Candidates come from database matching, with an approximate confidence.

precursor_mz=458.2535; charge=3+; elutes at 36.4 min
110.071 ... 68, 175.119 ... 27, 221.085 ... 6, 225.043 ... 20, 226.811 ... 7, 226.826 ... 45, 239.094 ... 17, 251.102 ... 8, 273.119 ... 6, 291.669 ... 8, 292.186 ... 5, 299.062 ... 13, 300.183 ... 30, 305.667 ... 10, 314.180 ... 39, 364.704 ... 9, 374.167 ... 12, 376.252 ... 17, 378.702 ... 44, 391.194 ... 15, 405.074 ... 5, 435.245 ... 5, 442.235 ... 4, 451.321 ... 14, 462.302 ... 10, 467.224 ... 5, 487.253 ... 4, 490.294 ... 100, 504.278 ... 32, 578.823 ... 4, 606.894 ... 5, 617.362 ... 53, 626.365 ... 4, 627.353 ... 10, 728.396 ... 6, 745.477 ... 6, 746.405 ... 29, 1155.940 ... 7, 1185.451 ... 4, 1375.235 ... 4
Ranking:
  [TMTpro]-ANHEILTDR [very high]
Modifications: a TMTpro tag on the N-terminus | Molecular formula: C52[13C]7H98N16[15N]2O19 | Backbone bonds with an ion: 7 of 8 | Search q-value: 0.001 | Precursor neutral mass: 1371.739 Da | Order not shown by the fragments: T7-D8
Annotation:
b2	490.294
imm H	110.071
y5	617.362
b4++	378.702
b3++	314.180
y4	504.278
y6	746.405
y1	175.119
b1	376.252
y3	391.194
y3-NH3	374.167
b3	627.353
a2	462.302
b3-NH3++	305.667
y6-H2O++	364.704
y6-H2O	728.396
y2-NH3	273.119
b5++	435.245
y7++	442.235
y4-NH3	487.253

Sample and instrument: The sample comes from Bdellovibrio bacteriovorus HD100. Recorded for this sample: strain: HD100 and K-12 MG1655; material: cell pellet; genotype: wild type; medium: Ca/HEPES buffer. Proteolysis was carried out with trypsin. Spectrometer: Orbitrap Fusion Lumos.